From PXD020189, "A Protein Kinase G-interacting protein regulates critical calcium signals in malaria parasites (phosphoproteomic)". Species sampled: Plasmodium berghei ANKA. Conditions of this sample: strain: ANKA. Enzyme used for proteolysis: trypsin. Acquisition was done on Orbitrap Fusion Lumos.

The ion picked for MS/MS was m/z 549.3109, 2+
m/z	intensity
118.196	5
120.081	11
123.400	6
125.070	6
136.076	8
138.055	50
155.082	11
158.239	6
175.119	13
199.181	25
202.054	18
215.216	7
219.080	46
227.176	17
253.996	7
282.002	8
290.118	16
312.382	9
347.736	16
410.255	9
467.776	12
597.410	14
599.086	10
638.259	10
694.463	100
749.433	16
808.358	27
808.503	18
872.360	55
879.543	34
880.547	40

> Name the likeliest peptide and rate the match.
AM[Oxidation]ANPPILVR, probability 99%

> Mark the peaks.
mz,ion
175.119,y1
597.410,y5
694.463,y6
347.736,y6^2
808.503,y7
879.543,y8
219.080,b2
290.118,b3
155.082,b2-CH4SO
199.181,int IL-CO
227.176,int IL

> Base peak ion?
m/z 694.463 corresponds to y6, i.e. the last 6 residues (PPILVR), charge 1+.

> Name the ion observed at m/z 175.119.
m/z 175.119 = y1; the last residue (R), charge 1+.

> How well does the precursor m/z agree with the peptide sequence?
The calculated m/z comes out at 549.3104, for an error of +0.9 ppm.